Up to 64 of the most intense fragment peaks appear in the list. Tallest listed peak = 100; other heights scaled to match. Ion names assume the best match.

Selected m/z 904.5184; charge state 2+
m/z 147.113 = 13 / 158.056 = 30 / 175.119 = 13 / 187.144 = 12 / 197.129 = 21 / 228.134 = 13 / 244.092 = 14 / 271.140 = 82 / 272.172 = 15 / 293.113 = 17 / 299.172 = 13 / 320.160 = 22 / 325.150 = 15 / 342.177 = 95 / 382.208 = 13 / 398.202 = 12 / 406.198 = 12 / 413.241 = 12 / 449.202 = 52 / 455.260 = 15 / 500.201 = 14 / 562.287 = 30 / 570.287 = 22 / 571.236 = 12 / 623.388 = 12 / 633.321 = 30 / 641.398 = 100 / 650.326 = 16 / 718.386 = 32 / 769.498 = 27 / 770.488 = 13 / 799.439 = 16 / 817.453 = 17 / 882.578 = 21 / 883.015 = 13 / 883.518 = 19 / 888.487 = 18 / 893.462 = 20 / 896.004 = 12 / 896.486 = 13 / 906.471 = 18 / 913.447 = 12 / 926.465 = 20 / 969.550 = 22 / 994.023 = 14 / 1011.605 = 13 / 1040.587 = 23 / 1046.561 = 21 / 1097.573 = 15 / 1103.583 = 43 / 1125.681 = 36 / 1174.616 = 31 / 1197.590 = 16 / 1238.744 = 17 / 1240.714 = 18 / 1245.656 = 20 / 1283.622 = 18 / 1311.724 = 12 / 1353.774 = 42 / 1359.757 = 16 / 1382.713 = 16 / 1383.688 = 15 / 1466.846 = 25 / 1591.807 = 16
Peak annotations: 147.113 (y1), 641.398 (y6), 769.498 (y7), 882.578 (y8), 1011.605 (y9), 1238.744 (y11), 1353.774 (y12), 1466.846 (y13), 158.056 (b1), 271.140 (b2), 342.177 (b3), 455.260 (b4), 570.287 (b5), 926.465 (b8), 718.386 (b13 2+), 325.150 (b3-NH3), 896.004 (precursor-NH3 2+), 228.134 (internal IN), 244.092 (internal NE), 382.208 (internal PGNL), 413.241 (internal LALD)
Proposed peptides:
* (+43.01)-NLALDINELKPGNLLK, 0.99
Calculated monoisotopic mass: 1807.0203 Da
Bonds covered: 11 of 15
Source protein: CCR4-NOT transcription complex subunit 1 (CNOT1, A5YKK6)
Protein positions: 1289-1304

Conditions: Taxonomy: Homo sapiens. Sample details: strain: NB4; material: cells; medium: RPMI-1640; method: label-free nanoLC-MS/MS, Q Exactive, Top10 HCD. The digestion used trypsin. How were the ions fragmented? By HCD.